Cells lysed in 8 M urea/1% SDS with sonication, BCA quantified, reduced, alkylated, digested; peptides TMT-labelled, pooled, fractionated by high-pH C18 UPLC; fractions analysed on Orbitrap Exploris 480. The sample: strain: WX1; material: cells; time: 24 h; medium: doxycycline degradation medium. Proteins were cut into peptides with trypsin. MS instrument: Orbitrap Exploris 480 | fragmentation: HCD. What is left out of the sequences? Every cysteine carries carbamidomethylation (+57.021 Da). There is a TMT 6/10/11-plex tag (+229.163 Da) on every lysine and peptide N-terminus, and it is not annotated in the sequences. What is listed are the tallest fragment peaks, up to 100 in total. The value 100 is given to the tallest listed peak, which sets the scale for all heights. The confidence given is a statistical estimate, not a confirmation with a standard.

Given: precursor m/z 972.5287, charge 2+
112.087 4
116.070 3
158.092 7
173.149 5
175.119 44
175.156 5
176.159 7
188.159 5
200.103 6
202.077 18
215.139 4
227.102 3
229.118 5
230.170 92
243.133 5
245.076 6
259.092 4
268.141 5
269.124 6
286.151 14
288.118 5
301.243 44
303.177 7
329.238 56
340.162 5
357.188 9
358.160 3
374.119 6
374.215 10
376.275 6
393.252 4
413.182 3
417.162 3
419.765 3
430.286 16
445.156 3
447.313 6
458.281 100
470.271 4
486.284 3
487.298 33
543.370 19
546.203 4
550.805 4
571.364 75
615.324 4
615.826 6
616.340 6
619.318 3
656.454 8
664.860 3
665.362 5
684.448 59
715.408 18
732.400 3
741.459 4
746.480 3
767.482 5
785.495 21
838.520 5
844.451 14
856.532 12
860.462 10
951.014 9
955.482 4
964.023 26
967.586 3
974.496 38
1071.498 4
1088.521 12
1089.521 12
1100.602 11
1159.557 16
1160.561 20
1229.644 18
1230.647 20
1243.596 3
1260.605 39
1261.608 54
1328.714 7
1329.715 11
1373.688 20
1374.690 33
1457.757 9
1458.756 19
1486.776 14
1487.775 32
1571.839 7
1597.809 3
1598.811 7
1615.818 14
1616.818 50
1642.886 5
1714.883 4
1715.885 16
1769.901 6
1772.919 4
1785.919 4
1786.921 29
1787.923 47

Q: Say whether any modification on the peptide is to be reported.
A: None to report.

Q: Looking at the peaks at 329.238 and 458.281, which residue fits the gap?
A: Observed difference: 129.043. Matching residue: glutamate (E). Residue mass: 129.043.

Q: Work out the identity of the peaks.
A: 175.12: y1 +R, 303.18: y2 +Q, 374.22: y3 +A, 487.30: y4 +L, 616.34: y5 +E, 715.41: y6 +V, 844.45: y7 +E, 1088.52: y9 +DE, 1159.56: y10 +A, 1260.61: y11 +T, 1373.69: y12 +I, 1486.78: y13 +L, 1615.82: y14 +E, 329.24: b1 +V, 458.28: b2 +E, 571.36: b3 +L, 684.45: b4 +I, 785.50: b5 +T, 856.53: b6 +A, 1100.60: b8 +DE, 1229.64: b9 +E, 1328.71: b10 +V, 1457.76: b11 +E, 158.09: y1-NH3, 286.15: y2-NH3, 357.19: y3-NH3, 470.27: y4-NH3, 955.48: y8-H2O, 1071.50: y9-NH3, 1597.81: y14-H2O, 767.48: b5-H2O, 838.52: b6-H2O, 301.24: a1, 430.29: a2, 543.37: a3, 656.45: a4, 200.10: internal AQ, 215.14: internal IT, 229.12: internal EV, 243.13: internal EL, 245.08: internal DE, 259.09: internal EE, 288.12: internal TAD, 358.16: internal EEV, 374.12: internal DEE, 417.16: internal TADE, 445.16: internal ADEE, 112.09: immonium R-NH3, 230.17: cleaved tag, 1089.52: y9 isotope, 1160.56: y10 isotope, 1230.65: b9 isotope, 1261.61: y11 isotope, 1329.72: b10 isotope, 1374.69: y12 isotope

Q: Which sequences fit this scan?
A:
* VELITADEEVELAQR [99%]

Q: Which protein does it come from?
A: RpoD (rpoD, Q5ICN6, Chryseobacterium indologenes), residues 28 to 42.